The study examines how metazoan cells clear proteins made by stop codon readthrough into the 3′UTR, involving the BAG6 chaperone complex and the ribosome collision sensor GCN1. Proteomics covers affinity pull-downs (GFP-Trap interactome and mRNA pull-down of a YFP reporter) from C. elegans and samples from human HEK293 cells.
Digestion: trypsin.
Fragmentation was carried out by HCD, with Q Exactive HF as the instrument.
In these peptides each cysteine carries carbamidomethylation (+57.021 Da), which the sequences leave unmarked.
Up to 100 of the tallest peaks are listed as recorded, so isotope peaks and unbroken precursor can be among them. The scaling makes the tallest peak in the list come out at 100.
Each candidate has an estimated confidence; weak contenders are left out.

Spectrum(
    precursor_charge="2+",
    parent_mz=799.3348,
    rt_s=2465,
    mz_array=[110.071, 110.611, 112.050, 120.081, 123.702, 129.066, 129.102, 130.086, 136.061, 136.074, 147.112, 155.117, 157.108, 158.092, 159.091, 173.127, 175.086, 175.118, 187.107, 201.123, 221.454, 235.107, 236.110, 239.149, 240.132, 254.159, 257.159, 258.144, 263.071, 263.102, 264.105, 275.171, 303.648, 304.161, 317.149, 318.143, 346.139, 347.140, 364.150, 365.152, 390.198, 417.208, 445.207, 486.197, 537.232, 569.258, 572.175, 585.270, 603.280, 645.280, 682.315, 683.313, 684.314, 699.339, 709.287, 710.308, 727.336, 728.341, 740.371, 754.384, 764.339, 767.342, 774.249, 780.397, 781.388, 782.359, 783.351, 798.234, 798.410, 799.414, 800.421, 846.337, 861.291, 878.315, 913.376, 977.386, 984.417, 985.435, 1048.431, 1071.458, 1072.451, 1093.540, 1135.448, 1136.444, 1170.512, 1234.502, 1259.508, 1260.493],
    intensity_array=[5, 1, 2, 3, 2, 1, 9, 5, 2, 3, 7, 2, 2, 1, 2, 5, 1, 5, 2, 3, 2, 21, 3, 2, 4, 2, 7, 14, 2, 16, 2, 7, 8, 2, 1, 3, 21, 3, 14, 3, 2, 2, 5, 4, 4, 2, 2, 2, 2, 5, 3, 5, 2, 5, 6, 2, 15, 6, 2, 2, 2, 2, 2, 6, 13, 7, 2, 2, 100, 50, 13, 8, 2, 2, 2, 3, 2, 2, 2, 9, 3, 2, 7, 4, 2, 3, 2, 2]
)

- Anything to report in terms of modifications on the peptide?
  Yes, as follows: oxidation on M11.

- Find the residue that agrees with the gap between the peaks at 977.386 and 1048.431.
  The gap amounts to 71.045; the matching residue is alanine (A) at residue mass 71.037.

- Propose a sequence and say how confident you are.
  DFTVSAMHGDM[Oxidation]DQK
Estimated confidence: almost certain

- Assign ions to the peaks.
  b3-18: 346.139
a2: 235.107
b2: 263.102
b3: 364.150
y2-17: 258.144
y10-64: 1071.458
y1-18: 129.102
y7: 846.337
y2-18: 257.159
y10: 1135.448
y2: 275.171
y1: 147.112
y6: 709.287
int(TV-28): 173.127
b4-18: 445.207
y6-64: 645.280
Imm-H: 110.071
y1-17: 130.086
y10 M+1: 1136.444
y4: 537.232
y8: 977.386
y10-64 M+1: 1072.451
b3-18 M+1: 347.140
int(TV): 201.123
Imm-F: 120.081
y11: 1234.502
b3 M+1: 365.152
a2 M+1: 236.110
y11-64: 1170.512
int(DM[Oxidation]): 263.071
y8-64: 913.376
y9-64: 984.417
int(VS): 187.107
y9: 1048.431
y3: 390.198
b6-18: 603.280
b2 M+1: 264.105

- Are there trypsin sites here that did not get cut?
  No missed cleavages.

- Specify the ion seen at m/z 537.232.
  The ion observed at m/z 537.232 is y4. It represents the last 4 residues (MDQK), charge 1+.